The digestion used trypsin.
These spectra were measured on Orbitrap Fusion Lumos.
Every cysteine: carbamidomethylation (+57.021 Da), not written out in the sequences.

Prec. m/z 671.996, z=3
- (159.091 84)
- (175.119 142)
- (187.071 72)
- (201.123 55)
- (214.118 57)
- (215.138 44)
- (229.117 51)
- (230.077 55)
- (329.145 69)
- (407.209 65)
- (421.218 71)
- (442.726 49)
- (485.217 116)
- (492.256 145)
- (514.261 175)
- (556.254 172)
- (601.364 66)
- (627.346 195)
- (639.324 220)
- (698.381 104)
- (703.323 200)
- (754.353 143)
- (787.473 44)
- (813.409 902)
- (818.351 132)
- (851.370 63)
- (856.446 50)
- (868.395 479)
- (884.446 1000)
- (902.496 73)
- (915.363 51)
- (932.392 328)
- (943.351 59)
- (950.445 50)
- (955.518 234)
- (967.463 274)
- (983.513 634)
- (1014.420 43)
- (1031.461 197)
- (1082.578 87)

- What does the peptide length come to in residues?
  Number of residues: 17.

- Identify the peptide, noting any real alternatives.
  RLEDLGDAIVNDFAYM[Oxidation]R
Posterior probability: 0.99

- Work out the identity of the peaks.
  983.513 [b9] | 868.395 [y7-CH4SO] | 932.392 [y7] | 967.463 [y8-CH4SO] | 955.518 [a9] | 639.324 [y5-CH4SO] | 703.323 [y5] | 1031.461 [y8] | 627.346 [b5] | 514.261 [b4] | 556.254 [y4] | 492.256 [b9++] | 754.353 [y6-CH4SO] | 175.119 [y1] | 818.351 [y6] | 485.217 [y3] | 1082.578 [b10] | 421.218 [y3-CH4SO] | 329.145 [int. VND] | 915.363 [y7-NH3]

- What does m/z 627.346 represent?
  m/z 627.346: b5, the first 5 residues (RLEDL), charge 1+.

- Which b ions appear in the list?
  b4, b5, b9 and b10.

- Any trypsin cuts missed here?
  Missed sites: 1, after R1.

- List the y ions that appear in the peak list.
  y1, y3, y4, y5, y6, y7 and y8.